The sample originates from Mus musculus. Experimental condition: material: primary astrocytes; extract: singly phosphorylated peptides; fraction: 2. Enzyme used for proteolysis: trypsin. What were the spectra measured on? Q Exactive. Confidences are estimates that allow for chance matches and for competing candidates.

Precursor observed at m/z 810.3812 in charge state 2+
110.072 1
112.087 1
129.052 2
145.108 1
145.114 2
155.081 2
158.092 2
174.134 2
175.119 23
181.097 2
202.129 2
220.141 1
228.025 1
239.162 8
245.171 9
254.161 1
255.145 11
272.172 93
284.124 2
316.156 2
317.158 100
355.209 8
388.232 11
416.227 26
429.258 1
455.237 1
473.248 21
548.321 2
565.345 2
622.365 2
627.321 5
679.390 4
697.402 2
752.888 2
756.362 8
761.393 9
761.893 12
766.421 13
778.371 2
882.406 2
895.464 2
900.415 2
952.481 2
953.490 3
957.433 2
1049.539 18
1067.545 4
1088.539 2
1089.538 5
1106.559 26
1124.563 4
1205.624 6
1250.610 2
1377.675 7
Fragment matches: 175.12 -> y1+ | 272.17 -> y2+ | 202.13 -> b1+ | 317.16 -> b2+ | 416.23 -> b3+ | 473.25 -> b4+ | 627.32 -> b6+ | 756.36 -> b7+ | 900.42 -> b9+ | 957.43 -> b10+ | 158.09 -> y1-NH3+ | 254.16 -> y2-H2O+ | 255.15 -> y2-NH3+ | 355.21 -> y3-H3PO4+ | 565.35 -> y5-H3PO4+ | 622.37 -> y6-H3PO4+ | 679.39 -> y7-H3PO4+ | 766.42 -> y8-H3PO4+ | 895.46 -> y9-H3PO4+ | 952.48 -> y10-H3PO4+ | 1049.54 -> y11-H3PO4+ | 1106.56 -> y12-H3PO4+ | 1205.62 -> y13-H3PO4+ | 455.24 -> b4-H2O+ | 882.41 -> b9-H2O+ | 1250.61 -> b13-H3PO4+ | 174.13 -> a1+ | 388.23 -> a3+ | 761.39 -> prec-H3PO4++ | 155.08 -> internal-GP | 284.12 -> internal-PGE | 112.09 -> Imm-R-NH3 | 145.11 -> whole tag | 761.89 -> prec-H3PO4++ 13C | 953.49 -> y10-H3PO4+ 13C
Proposed peptides:
1. (+144.10)-GDVGPGESGGPLT(+79.97)PR, 99%
Calculated monoisotopic mass: 1618.7474 Da; Mass error: +0.3 ppm; Matched intensity: 88%; Bond coverage: 10 of 14; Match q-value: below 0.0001; Protein match: ETS domain-containing transcription factor ERF (Erf, P70459)